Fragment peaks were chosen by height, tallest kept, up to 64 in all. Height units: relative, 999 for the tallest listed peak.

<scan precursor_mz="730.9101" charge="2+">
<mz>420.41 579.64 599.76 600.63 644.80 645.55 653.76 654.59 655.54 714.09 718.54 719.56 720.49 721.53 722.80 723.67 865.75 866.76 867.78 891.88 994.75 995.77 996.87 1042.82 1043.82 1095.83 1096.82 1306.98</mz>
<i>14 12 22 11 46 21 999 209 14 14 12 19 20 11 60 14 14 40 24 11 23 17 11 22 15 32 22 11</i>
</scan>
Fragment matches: 420.41: y4
Top hit: GVPLTQFNLASSVK (confidence 0.60)
Measured neutral mass: 1459.806 Da

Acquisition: Material from Selaginella moellendorffii was analysed. Sample details: run type: fraction series; material: green tissue; extract: native protein extract, size exclusion chromatography; fraction: SEC fraction 26. Protein digestion was performed with trypsin. What were the spectra measured on? Orbitrap Fusion Lumos. Fragment tolerance: 0.5 m/z.